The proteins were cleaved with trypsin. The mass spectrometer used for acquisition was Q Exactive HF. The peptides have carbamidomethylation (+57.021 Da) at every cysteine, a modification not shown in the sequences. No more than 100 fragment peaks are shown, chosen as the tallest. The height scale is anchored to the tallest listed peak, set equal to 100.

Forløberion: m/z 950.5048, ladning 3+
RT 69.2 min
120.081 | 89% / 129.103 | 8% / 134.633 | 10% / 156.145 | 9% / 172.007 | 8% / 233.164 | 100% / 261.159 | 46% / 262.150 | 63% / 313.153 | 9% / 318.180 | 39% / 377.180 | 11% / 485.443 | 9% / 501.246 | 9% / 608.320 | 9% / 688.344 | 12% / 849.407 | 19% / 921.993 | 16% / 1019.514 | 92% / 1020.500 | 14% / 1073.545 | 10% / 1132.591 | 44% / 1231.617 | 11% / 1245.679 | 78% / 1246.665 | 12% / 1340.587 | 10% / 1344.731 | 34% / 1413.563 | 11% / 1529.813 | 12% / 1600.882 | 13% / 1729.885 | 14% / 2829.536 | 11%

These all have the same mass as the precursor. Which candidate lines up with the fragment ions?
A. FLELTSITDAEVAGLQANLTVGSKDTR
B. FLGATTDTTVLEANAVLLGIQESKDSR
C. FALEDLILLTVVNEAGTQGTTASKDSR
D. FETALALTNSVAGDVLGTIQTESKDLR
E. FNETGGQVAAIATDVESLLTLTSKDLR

(B)
Number of matched b and y ions: 1 for A, 13 for B, 2 for C, 0 for D and 0 for E.

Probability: 0.99
Peak annotations: 120.081 imm(F), 233.164 a2, 261.159 b2, 262.150 y2, 318.180 b3, 377.180 y3, 501.246 y9-H2O++, 688.344 b7-H2O, 849.407 y7, 921.993 y17++, 1019.514 y9, 1132.591 y10, 1231.617 b12-H2O, 1245.679 y11, 1344.731 y12, 1529.813 y14, 1600.882 y15, 1729.885 y16